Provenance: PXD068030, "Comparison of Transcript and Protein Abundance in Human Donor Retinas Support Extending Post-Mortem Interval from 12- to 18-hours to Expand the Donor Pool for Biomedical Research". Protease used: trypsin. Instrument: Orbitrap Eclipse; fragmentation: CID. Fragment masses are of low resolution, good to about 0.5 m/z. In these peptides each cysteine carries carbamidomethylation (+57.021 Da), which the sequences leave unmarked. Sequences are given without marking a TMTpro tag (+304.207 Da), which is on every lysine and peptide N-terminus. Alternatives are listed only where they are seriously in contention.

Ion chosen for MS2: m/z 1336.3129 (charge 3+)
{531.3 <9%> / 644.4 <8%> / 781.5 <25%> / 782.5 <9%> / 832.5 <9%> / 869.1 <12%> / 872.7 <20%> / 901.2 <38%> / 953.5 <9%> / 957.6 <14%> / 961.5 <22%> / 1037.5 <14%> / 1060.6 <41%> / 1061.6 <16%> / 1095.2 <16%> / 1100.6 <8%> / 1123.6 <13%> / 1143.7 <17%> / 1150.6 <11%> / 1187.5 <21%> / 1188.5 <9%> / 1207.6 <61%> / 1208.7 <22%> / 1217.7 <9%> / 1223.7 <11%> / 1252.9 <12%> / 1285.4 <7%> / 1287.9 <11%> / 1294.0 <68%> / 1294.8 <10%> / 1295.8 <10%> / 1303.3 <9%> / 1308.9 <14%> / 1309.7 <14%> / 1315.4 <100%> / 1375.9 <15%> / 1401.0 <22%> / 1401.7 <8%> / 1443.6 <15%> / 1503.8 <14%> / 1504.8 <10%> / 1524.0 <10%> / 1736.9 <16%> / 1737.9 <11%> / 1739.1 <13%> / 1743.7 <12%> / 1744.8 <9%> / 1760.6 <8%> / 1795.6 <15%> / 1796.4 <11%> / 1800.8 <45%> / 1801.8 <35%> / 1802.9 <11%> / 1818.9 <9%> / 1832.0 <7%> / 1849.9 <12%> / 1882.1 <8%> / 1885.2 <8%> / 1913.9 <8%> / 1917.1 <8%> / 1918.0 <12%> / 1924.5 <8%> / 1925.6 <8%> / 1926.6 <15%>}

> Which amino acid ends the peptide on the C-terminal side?
That is arginine (R).

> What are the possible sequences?
IAGTNAEVM(+15.99)PAQWEFQIGPCEGISM(+15.99)GDHLWVAR 0.99

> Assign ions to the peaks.
531.3 (y4) | 644.4 (y5) | 781.5 (y6) | 782.5 (y6 iso1) | 832.5 (b6) | 901.2 (y16 2+) | 953.5 (y8) | 957.6 (y17 2+) | 961.5 (b7) | 1060.6 (b8) | 1061.6 (b8 iso1) | 1095.2 (y19 2+ or b17-H2O 2+) | 1100.6 (y9) | 1123.6 (b18-H2O 2+) | 1150.6 (y20-H2O 2+) | 1187.5 (y10) | 1188.5 (y10 iso1) | 1207.6 (b9) | 1208.7 (b9 iso1) | 1252.9 (y21 2+) | 1401.0 (y24 2+) | 1401.7 (b23-H2O 2+) | 1503.8 (b12) | 1504.8 (b12 iso1) | 1524.0 (y26 2+) | 1739.1 (b29 2+) | 1743.7 (y15) | 1744.8 (y15 iso1) | 1795.6 (y32 2+) | 1800.8 (y16) | 1801.8 (y16 iso1) | 1818.9 (b14) | 1832.0 (b30 2+) | 1913.9 (y17) | 1917.1 (b32 2+)